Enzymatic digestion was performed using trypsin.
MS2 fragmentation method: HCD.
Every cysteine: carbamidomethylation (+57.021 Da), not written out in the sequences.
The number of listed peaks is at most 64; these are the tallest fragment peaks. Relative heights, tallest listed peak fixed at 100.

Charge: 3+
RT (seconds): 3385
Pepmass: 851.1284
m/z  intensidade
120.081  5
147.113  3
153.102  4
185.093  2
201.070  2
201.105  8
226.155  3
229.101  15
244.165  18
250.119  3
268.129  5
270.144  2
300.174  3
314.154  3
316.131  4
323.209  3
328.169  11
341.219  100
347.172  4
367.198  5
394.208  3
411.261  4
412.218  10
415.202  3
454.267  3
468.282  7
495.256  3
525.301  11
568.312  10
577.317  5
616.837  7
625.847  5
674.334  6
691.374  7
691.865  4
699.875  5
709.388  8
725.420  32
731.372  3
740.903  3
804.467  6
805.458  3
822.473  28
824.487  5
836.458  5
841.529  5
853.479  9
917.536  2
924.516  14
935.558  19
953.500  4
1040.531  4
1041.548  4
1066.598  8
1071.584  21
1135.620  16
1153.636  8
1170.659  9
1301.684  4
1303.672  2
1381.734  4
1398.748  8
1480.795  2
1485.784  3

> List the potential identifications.
- IPATAAPSLLMSPMVFAQPTSVPPK, probability 95%

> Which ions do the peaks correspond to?
120.081 [F immonium], 147.113 [y1], 185.093 [internal PS], 201.105 [internal PM-CO], 226.155 [y2-H2O], 229.101 [internal PM], 244.165 [y2], 270.144 [internal PAT], 316.131 [internal MSP], 323.209 [y3-H2O], 328.169 [internal PMV], 341.219 [y3], 347.172 [internal FAQ], 411.261 [internal PSLL], 412.218 [internal PATAA], 415.202 [internal SPMV], 454.267 [b5], 525.301 [b6], 577.317 [y11-NH3^2], 674.334 [internal PMVFAQ], 691.374 [b8-H2O], 699.875 [y13^2], 709.388 [b8], 725.420 [y7], 804.467 [b9-H2O], 822.473 [b9], 836.458 [y8-NH3], 853.479 [y8], 924.516 [y9], 935.558 [b10], 1066.598 [b11], 1071.584 [y10], 1153.636 [b12], 1170.659 [y11], 1301.684 [y12], 1381.734 [b14], 1398.748 [y13], 1480.795 [b15], 1485.784 [y14]

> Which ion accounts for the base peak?
The peak at m/z 341.219 belongs to y3, i.e. the last 3 residues (PPK), charge 1+.

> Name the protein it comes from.
mRNA-decapping enzyme 1B (DCP1B, Q8IZD4), residues 515 to 539.